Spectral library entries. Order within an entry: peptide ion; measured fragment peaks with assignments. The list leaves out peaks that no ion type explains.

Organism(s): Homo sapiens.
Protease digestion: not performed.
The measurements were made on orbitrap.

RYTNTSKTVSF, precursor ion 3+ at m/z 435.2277
120.081 100 imm F
166.087 56 y1
253.119 15 y2
320.173 6 b2
403.211 4 b3-H2O
421.221 11 b3
476.745 6 b8(2+)
507.271 4 a4
535.266 19 b4
618.303 5 b5-H2O
636.310 7 b5
668.363 4 y6
705.334 7 b6-H2O
723.346 15 b6
833.427 3 b7-H2O
851.436 7 b7
Assignment confidence: 99%

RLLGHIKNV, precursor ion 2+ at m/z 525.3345
84.082 55 imm K-NH3
86.097 56 imm L/I
110.072 41 imm H
118.087 39 y1
215.103 10 y2-NH3
232.130 11 y2
360.225 16 y3
457.786 14 b8-H2O(2+)
577.360 100 b5
662.447 45 a6
690.443 47 b6
818.535 48 b7
915.562 42 b8-NH3
Assignment confidence: 99%

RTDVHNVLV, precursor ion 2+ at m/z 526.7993
86.097 19 imm L/I
87.056 3 imm N
110.072 6 imm H
214.119 2 internal NV
231.171 2 y2
237.136 1 internal VH
252.109 1 internal HN
305.160 27 b5(2+)
351.178 2 internal VHN
353.178 1 b6-H2O(2+)
353.668 1 b6-NH3(2+)
362.181 100 b6(2+)
373.185 6 b3
411.717 33 b7(2+)
468.258 2 b8(2+)
472.252 6 b4
609.311 11 b5
723.359 6 b6
794.429 2 a7
822.425 2 b7
Assignment confidence: 99%

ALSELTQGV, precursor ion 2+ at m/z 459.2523
72.082 60 imm V
74.061 12 imm T
84.045 14 imm E-H2O
86.097 100 imm L/I
101.072 12 imm Q
102.056 5 imm E
118.087 54 y1
157.097 5 y2-H2O
157.134 97 a2
175.108 56 y2
185.129 39 b2
254.151 10 b3-H2O
272.161 9 b3
285.156 18 y3-H2O
286.140 10 y3-NH3
303.167 10 y3
312.157 9 internal LSE-H2O
330.167 25 internal LSE
373.207 5 a4
383.194 20 b4-H2O
387.189 13 y4-NH3
401.204 21 b4
404.216 9 y4
431.213 12 internal SELT
486.292 6 a5
514.289 6 b5
597.329 6 b6-H2O
Assignment confidence: 99%